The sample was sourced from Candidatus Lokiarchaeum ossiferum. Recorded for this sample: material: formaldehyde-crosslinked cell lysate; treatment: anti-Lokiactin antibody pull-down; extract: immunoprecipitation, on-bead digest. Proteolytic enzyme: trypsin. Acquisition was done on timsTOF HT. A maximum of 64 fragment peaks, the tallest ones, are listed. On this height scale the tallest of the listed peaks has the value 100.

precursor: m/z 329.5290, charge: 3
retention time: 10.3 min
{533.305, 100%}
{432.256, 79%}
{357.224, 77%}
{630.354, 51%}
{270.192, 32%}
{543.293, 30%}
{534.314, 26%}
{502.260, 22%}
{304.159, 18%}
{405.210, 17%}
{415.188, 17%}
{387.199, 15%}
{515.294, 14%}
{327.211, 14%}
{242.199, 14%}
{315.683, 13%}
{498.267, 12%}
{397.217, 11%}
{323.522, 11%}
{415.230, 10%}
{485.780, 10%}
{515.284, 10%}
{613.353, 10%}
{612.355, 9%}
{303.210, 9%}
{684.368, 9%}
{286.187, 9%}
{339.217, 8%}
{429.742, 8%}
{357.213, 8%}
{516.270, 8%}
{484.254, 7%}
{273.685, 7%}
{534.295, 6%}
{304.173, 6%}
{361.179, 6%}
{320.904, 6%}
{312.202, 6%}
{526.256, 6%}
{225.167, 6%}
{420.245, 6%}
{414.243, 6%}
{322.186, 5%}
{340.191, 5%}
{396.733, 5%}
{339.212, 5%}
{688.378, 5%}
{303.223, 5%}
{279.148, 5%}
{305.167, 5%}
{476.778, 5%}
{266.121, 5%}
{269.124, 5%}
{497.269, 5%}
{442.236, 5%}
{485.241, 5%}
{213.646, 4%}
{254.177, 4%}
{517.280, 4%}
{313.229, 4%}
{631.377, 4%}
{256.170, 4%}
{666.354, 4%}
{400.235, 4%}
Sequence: RISPTERK - very strong
Modified residues: none | Formula: C41H75N15O13 | Calculated mass: 985.5669 Da | Precursor error: -1.7 ppm | Matched intensity: 57% | Bond coverage: 5 of 7 | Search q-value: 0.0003 | Order taken from the database: R1-I2, R7-K8
Fragment ions:
533.305 y4
432.256 y3
357.224 b3
630.354 y5
270.192 b2
387.199 TER internal
515.294 y4-H2O
242.199 a2
315.683 y5 2+
323.522 p-H2O 3+
415.230 y3-NH3
612.355 y5-H2O
303.210 y2
684.368 b6
286.187 y2-NH3
516.270 y4-NH3
484.254 PTER internal
414.243 y3-H2O
339.212 b3-H2O
666.354 b6-H2O